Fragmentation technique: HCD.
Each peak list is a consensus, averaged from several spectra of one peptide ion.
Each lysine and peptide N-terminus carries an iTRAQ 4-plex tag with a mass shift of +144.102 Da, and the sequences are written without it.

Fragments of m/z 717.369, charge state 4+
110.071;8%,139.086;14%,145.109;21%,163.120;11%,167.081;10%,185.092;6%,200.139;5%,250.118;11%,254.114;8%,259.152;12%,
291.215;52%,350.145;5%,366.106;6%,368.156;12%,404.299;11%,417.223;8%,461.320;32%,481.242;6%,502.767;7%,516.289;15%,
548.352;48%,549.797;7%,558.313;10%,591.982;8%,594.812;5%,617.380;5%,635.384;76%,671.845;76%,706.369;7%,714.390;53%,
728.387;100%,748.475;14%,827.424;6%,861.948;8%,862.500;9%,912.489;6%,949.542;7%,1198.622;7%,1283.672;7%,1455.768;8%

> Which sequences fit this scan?
NTGVSSASRPSPGIPTS(+79.97)PSNLSSGLK
Match probability: 90%
Could also be: NTGVSSASRPSPGIPTSPS(+79.97)NLSSGLK, probability 5%
The fragments leave the site open.

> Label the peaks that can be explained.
{"whole tag": 145.11, "internal-PS-H2O": 167.08, "internal-PS": 185.09, "b1+": 259.15, "y1+": 291.22, "internal-PTS(+79.97)": 366.11, "y2+": 404.30, "b3+": 417.22, "y3+": 461.32, "b9++": 502.77, "b4+": 516.29, "y4+": 548.35, "y10-H3PO4++": 558.31, "b11++": 594.81, "y5-H2O+": 617.38, "y5+": 635.38, "b13++": 671.85, "b14++": 728.39, "y6+": 748.48, "b17-H3PO4++": 861.95, "y8+": 949.54, "b14+": 1455.77}

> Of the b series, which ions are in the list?
b1, b3, b4, b9, b11, b13 and b14.

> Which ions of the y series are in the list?
y1, y2, y3, y4, y5, y6 and y8.

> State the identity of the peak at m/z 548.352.
The peak at m/z 548.352 is the ion y4+, which here means the last 4 residues (SGLK), charge 1+.